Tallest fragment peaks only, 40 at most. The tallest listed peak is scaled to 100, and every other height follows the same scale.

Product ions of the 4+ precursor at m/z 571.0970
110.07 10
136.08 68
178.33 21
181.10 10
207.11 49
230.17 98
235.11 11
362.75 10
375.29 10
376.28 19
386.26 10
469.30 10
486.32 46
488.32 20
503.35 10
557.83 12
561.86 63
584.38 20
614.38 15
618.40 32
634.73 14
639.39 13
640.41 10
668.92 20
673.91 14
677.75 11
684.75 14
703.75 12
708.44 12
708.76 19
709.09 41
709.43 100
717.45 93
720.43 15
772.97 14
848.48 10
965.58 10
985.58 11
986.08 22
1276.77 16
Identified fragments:
230.17	tag ion
717.45	y8++
136.08	immonium Y
561.86	y5++
207.11	a2
486.32	internal QK[TMT6plex]
618.40	y6++
488.32	y4++
668.92	y7++
376.28	y1
720.43	b4
614.38	internal QK[TMT6plex]Q
772.97	y9-NH3++
708.44	y8-H2O++
235.11	b2
848.48	b5
640.41	y10+++
Interpretation: AYQK[TMT6plex]QPTIFQNK[TMT6plex]K[TMT6plex]
How sure: confident
Mods: a TMT 6/10/11-plex tag on K4, a TMT 6/10/11-plex tag on K12 and a TMT 6/10/11-plex tag on K13; Calculated mass: 2280.3563 Da; Precursor error: +1.1 ppm; Intensity explained: 59%; Bonds covered: 9 of 12; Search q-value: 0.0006; Source protein: Small ribosomal subunit protein uS17 (RPS11, P62280); Species: Homo sapiens; Measured neutral mass: 2280.359 Da

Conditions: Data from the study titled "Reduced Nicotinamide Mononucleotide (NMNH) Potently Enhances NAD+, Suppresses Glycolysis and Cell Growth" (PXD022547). The sample under study is from Homo sapiens. The study tests whether reduced nicotinamide mononucleotide (NMNH) raises NAD+ and NADH more strongly than NMN and how it affects glycolysis, the TCA cycle and cell growth. Proteomics of human cultured cells treated with NMNH or control used TMT sixplex labelling, so each run holds a mix of conditions, apparently split into HPLC fractions. The protease used was trypsin. The instrument was Orbitrap Fusion Lumos, and the fragmentation method was HCD.